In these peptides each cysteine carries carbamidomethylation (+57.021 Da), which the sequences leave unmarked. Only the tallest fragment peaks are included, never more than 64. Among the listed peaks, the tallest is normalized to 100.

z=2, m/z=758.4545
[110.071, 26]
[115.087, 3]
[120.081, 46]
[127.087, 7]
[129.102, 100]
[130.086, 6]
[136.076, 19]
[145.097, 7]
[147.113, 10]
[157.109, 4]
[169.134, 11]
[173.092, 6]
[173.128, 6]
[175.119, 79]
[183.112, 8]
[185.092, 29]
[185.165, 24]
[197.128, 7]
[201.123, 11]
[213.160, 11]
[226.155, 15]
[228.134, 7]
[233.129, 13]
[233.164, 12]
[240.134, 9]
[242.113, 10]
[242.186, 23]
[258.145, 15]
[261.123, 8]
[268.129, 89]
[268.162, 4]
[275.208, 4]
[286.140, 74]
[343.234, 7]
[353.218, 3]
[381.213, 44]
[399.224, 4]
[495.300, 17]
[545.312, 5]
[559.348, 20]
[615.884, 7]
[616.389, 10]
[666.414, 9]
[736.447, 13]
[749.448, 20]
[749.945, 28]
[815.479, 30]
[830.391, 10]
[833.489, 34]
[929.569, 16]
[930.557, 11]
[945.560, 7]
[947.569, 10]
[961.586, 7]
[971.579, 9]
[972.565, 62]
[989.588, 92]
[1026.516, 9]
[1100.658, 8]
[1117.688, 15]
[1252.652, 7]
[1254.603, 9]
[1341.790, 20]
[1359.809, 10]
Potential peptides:
- [Acetyl]-AATLKPYLTAIRR (confidence 0.99)
Modified residues: acetylation on the N-terminus; Chemical formula: C69H118N20O18; Error: +0.8 ppm; Cleavages seen: 6 of 12; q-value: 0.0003; From protein: Actin-related protein 2/3 complex subunit 4 (DPMN_120424, A0A9D4GJS2); Species: Dreissena polymorpha; Precursor neutral mass: 1514.894 Da; Order not fixed by the main ion series: A1-A2, P6-L8, T9-R12
Ions assigned:
[110.071, 26] = none
[115.087, 3] = none
[120.081, 46] = none
[127.087, 7] = none
[129.102, 100] = none
[130.086, 6] = none
[136.076, 19] = immonium Y
[145.097, 7] = internal AT-CO
[147.113, 10] = none
[157.109, 4] = y1-H2O
[169.134, 11] = none
[173.092, 6] = internal AT
[173.128, 6] = none
[175.119, 79] = y1
[183.112, 8] = none
[185.092, 29] = b2
[185.165, 24] = none
[197.128, 7] = none
[201.123, 11] = none
[213.160, 11] = none
[226.155, 15] = internal KP
[228.134, 7] = none
[233.129, 13] = internal PY-CO
[233.164, 12] = none
[240.134, 9] = none
[242.113, 10] = none
[242.186, 23] = internal LK
[258.145, 15] = a3
[261.123, 8] = internal PY
[268.129, 89] = b3-H2O
[268.162, 4] = none
[275.208, 4] = none
[286.140, 74] = b3
[343.234, 7] = internal TLK
[353.218, 3] = none
[381.213, 44] = b4-H2O
[399.224, 4] = b4
[495.300, 17] = y8^2+
[545.312, 5] = none
[559.348, 20] = y9^2+
[615.884, 7] = y10^2+
[616.389, 10] = y5
[666.414, 9] = y11^2+
[736.447, 13] = none
[749.448, 20] = prec-H2O^2+
[749.945, 28] = prec-NH3^2+
[815.479, 30] = none
[830.391, 10] = none
[833.489, 34] = none
[929.569, 16] = none
[930.557, 11] = none
[945.560, 7] = none
[947.569, 10] = none
[961.586, 7] = none
[971.579, 9] = y8-H2O
[972.565, 62] = y8-NH3
[989.588, 92] = y8
[1026.516, 9] = none
[1100.658, 8] = y9-NH3
[1117.688, 15] = y9
[1252.652, 7] = none
[1254.603, 9] = none
[1341.790, 20] = b12
[1359.809, 10] = none

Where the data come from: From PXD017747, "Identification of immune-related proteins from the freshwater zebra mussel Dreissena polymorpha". Sample from Dreissena polymorpha. Proteins were digested with trypsin. The experiment used Q Exactive HF as its mass spectrometer.